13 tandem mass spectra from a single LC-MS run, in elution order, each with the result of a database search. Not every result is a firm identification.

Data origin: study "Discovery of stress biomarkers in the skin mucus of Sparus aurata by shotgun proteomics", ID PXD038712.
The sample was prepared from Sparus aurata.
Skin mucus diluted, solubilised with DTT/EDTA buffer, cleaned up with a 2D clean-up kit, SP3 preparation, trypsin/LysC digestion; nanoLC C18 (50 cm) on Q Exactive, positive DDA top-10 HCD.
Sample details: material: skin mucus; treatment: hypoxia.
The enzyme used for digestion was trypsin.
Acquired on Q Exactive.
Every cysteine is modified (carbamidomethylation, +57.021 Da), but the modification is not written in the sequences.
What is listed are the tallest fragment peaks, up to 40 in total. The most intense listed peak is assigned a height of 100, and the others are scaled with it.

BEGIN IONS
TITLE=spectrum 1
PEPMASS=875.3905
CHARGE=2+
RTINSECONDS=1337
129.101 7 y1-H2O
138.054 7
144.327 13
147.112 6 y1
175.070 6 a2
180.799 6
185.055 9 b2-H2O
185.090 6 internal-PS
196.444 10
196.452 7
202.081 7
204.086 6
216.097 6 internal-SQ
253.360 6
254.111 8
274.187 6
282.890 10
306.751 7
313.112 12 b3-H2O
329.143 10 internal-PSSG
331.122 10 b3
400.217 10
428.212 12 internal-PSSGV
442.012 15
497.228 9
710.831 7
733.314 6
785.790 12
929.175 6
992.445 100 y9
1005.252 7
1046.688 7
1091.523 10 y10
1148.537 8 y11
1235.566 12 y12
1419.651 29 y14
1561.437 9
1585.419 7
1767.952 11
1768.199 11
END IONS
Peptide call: DSQPSSGVPTSSSQEEK
Certainty: very likely
Precursor error: -2.1 ppm
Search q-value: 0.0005
Precursor neutral mass: 1748.766 Da

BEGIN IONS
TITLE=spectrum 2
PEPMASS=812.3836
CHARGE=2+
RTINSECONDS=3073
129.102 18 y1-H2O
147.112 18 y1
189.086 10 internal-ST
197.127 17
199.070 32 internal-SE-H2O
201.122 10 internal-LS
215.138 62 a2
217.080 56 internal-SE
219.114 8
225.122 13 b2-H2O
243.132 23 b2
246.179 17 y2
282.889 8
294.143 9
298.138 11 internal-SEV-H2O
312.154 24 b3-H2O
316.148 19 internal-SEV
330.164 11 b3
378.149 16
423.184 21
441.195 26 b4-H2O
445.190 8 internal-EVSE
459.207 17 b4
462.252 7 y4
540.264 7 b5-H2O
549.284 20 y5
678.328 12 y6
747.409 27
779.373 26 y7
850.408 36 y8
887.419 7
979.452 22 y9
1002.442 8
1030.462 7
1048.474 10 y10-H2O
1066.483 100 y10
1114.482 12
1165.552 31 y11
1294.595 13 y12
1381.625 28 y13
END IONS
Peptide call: ELSEVSEATESTDVK
Certainty: near certain
Precursor error: +0.2 ppm
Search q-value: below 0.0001
Precursor neutral mass: 1622.753 Da

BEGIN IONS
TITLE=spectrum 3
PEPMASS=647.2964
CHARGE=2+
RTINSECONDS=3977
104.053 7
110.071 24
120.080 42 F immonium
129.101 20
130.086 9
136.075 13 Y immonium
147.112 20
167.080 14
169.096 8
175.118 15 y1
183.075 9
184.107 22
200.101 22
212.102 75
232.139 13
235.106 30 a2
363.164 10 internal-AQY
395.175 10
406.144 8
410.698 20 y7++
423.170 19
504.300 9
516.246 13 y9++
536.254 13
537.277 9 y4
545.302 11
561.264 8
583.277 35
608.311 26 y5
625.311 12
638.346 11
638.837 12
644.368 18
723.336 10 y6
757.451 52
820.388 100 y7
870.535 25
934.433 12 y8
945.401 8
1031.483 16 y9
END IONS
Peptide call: DFPNPDAAQYR
Certainty: near certain
Precursor error: -0.2 ppm
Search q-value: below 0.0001
Precursor neutral mass: 1292.578 Da
Apparently also in the isolation window: NGNHIIVLAEGR (2+), giving y2 232.139, b4 423.170, b5 536.254, y5 545.302, y6 644.368, y7 757.451, y8 870.535

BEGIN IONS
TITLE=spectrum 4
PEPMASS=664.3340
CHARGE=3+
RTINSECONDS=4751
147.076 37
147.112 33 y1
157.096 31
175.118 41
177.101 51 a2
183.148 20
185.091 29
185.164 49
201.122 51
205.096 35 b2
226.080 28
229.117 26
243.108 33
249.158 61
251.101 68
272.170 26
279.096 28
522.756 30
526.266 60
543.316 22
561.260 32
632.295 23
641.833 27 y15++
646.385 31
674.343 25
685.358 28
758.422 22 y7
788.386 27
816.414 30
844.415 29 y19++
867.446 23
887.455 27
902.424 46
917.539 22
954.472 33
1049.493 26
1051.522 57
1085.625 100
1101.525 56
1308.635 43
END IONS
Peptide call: GFVGNSFGGAGGPGAGGNNIRK
Certainty: toss-up
Precursor neutral mass: 1989.980 Da

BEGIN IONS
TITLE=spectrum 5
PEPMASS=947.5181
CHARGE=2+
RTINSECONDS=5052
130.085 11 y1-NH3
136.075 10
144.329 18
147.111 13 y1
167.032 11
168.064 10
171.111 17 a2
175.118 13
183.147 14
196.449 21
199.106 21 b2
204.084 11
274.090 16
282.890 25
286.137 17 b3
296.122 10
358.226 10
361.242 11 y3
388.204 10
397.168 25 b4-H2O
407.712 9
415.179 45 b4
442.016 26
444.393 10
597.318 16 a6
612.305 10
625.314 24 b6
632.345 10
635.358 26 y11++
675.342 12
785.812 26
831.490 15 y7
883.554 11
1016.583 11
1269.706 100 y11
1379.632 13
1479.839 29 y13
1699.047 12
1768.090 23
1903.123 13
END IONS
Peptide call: TPSEPIPVQNTQQLTLK
Certainty: very likely
Precursor error: +0.5 ppm
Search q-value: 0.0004
Precursor neutral mass: 1893.022 Da

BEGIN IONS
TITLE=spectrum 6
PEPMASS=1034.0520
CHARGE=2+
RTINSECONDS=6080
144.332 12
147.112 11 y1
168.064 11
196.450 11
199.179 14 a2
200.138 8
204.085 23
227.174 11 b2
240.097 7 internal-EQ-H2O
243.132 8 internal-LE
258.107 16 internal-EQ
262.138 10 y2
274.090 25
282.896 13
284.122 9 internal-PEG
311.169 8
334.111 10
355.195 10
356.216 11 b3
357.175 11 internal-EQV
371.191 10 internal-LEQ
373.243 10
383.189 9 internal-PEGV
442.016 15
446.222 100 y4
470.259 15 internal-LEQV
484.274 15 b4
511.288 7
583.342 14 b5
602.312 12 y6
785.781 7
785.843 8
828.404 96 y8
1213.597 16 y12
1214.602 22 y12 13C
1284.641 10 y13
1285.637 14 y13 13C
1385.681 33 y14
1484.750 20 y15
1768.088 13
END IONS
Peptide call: ILEQVVTAGNTIPEGVPSDK
Certainty: near certain
Precursor error: -0.0 ppm
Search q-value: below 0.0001
Precursor neutral mass: 2066.089 Da

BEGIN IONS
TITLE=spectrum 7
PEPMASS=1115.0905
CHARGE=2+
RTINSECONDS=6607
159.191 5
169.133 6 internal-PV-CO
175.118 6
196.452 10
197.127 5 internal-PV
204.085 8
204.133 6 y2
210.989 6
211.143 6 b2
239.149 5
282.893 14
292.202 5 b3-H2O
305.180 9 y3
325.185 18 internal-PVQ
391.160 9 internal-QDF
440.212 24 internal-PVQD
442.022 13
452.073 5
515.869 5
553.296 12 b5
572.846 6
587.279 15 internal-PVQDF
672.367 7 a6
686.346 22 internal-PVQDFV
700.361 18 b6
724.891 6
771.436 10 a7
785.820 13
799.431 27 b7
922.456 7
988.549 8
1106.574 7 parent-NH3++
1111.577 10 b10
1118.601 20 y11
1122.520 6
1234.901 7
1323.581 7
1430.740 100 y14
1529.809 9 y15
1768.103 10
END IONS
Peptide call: IPVQDFVPNTPTSTQISVTGK
Certainty: very likely
Precursor error: -1.1 ppm
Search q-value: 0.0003
Precursor neutral mass: 2228.166 Da

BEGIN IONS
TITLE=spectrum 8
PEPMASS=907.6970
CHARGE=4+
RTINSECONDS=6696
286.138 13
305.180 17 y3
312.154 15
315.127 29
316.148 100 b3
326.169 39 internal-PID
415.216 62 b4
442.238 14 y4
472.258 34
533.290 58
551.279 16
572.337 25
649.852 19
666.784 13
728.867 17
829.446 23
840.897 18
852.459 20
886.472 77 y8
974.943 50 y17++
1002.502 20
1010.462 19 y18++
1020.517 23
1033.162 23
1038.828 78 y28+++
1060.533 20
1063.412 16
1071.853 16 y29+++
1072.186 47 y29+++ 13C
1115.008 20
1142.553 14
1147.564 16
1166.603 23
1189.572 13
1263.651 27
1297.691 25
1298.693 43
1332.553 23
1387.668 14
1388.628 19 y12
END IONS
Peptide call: SVEVVPIDIANKDEVAPGDYKEEEDPSLFHSAK
Certainty: very likely
Precursor error: -1.1 ppm
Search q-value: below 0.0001
Precursor neutral mass: 3626.759 Da

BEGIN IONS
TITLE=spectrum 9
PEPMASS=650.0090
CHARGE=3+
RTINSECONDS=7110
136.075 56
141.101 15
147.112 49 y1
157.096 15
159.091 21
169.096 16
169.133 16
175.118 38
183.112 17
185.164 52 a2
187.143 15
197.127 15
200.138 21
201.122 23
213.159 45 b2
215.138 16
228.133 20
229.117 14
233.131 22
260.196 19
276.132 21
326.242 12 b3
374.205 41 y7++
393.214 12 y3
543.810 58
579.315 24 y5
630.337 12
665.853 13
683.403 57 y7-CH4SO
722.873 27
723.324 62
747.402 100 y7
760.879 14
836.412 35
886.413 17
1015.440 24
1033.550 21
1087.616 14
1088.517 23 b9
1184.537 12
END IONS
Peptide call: VLIFQEDNEIPASVM(+15.99)VK
Certainty: very likely
Precursor error: +1.5 ppm
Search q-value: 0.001
Precursor neutral mass: 1947.005 Da

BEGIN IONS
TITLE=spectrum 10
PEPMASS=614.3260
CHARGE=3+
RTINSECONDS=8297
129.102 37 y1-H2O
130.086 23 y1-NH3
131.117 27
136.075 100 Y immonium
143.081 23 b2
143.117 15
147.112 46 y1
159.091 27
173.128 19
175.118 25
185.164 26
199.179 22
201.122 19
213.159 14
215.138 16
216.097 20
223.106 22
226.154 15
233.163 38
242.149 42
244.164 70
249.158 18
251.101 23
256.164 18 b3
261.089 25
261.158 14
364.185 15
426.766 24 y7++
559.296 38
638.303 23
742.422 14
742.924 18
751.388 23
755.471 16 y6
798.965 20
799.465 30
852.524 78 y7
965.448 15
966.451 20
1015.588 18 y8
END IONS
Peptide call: AALYMEFYPPLRIEK
Certainty: very likely
Precursor error: -1.7 ppm
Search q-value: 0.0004
Precursor neutral mass: 1839.956 Da

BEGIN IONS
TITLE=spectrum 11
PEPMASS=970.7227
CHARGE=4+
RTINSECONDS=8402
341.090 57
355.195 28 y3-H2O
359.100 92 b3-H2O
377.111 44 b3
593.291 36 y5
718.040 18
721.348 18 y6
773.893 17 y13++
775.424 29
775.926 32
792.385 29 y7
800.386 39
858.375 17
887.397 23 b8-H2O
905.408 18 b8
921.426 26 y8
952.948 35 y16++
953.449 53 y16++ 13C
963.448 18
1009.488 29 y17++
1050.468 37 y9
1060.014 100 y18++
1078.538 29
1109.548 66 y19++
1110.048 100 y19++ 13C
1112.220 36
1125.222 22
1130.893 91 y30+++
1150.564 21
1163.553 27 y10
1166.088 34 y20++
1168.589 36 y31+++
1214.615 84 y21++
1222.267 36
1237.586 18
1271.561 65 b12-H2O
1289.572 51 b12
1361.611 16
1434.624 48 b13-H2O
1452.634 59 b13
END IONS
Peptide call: ESCLGTTRPATDYPLVTLNEDRNILEEAQGYEPK
Certainty: near certain
Precursor error: -0.4 ppm
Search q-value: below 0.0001
Precursor neutral mass: 3878.862 Da

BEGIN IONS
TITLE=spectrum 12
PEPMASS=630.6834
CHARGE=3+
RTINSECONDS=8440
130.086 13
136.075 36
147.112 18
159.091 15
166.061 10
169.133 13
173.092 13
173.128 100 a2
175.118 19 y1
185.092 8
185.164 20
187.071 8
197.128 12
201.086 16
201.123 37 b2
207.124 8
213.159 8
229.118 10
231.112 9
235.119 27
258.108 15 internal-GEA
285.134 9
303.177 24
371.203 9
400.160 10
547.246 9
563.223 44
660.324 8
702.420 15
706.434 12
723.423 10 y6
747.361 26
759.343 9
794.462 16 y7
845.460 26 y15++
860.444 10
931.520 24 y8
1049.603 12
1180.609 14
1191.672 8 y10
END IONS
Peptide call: SIGEAIQFLHAINIAHR
Certainty: very likely
Precursor error: +0.6 ppm
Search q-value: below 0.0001
Precursor neutral mass: 1889.028 Da

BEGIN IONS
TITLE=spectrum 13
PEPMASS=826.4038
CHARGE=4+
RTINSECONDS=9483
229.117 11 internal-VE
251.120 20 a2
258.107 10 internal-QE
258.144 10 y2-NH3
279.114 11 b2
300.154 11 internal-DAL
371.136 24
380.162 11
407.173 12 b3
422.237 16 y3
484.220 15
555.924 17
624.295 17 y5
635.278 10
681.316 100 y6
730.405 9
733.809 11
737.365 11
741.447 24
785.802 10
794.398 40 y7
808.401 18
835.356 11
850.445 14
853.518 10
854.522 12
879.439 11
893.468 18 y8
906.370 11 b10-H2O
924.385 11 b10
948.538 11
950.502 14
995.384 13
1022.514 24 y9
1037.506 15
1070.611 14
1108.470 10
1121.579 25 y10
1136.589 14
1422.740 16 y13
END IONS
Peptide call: MFQSTAGSGGVQEDALMAVSTLVEVLGSDFQK
Certainty: very likely
Precursor error: +0.4 ppm
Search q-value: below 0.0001
Precursor neutral mass: 3301.586 Da